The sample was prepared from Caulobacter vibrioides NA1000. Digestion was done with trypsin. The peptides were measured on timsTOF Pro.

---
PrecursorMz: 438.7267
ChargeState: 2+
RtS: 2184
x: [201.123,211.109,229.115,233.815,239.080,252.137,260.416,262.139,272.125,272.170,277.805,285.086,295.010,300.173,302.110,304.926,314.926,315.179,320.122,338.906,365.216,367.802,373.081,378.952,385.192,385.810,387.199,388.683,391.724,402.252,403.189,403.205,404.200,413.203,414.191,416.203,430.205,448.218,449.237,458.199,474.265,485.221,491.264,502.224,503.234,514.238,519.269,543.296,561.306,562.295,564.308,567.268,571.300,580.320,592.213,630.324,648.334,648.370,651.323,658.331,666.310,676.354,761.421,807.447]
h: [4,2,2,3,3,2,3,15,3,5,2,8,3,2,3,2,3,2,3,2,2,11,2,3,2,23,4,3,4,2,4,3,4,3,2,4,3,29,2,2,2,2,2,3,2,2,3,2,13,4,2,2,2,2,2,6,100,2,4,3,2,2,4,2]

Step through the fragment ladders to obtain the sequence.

Taking the precursor at m/z 438.7267 with its charge of 2+, we get a neutral mass of 875.439 Da.

From a start of water plus a proton (19.018), the y ions read from the C-terminal end:
y2 262.139: +243.121 = a gap, perhaps D + K, or R + S
y3 448.218: +186.079 = W
y4 561.306: +113.088 = L/I
y5 648.334: +87.028 = S
y6 761.421: +113.087 = L/I
Delta mass, final y ion to intact peptide (MH+): 115.03 = D

So far the sequence reads DLSLW[243.121], with masses in place of the unread parts. Read L as L or I.

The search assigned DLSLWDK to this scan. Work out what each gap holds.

243.121 = DK (calculated 243.122)
Calculated mass 875.439 Da; observed 875.439 Da.

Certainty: 0.99
Interpreted peaks: {"y(5)": 648.334, "y(3)": 448.218, "y(2)": 262.139, "y(4)": 561.306, "y(5)-H2O": 630.324, "internal SLW": 387.199, "a(2)": 201.123, "y(6)": 761.421, "precursor-NH3 2+": 430.205, "y(4)-H2O": 543.296, "b(2)-H2O": 211.109, "b(2)": 229.115, "internal LW": 300.173}